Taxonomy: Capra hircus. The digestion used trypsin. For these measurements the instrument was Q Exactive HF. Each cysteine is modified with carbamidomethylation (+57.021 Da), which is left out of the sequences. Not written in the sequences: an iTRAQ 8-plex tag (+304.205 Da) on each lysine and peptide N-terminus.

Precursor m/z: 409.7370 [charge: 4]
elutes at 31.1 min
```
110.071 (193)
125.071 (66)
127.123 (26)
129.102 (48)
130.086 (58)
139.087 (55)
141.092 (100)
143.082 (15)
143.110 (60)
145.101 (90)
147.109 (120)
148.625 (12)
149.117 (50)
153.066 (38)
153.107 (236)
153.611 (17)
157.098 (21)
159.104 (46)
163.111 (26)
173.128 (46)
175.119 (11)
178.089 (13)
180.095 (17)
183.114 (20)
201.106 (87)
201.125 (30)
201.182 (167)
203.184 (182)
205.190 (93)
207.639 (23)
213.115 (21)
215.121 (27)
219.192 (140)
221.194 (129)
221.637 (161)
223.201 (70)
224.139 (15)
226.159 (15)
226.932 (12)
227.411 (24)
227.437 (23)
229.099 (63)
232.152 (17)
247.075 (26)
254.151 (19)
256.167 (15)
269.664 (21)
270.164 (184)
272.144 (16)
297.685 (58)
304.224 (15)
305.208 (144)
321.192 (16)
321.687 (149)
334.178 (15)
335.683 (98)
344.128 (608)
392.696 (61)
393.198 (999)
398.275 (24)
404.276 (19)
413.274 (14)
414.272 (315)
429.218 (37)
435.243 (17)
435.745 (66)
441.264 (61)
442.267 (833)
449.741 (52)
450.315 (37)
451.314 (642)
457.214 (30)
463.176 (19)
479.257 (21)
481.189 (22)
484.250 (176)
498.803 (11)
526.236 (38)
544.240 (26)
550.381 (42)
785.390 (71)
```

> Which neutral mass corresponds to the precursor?
Neutral mass = 4 × (m/z − 1.00728) = 1634.919 Da.

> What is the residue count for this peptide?
9 residues in total.

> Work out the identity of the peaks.
y1+ +K 451.314
y1++ 226.159
y2+ +V 550.381
b1+ +H 442.267
b1++ 221.637
b2++ +P 270.164
b3++ +M 335.683
b4+ +D 785.390
b4++ 393.198
b5++ +L 449.741
b6-H2O++ 484.250
a1+ 414.272
internal PM-CO 201.106
internal PM 229.099
internal PMD 344.128
internal PMDLS 544.240
Imm-H 110.071
tag ion 305.208

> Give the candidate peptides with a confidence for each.
HPMDLSTVK
How sure: 0.99
Other possibilities: n/a

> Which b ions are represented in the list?
b1, b2, b3, b4 and b5.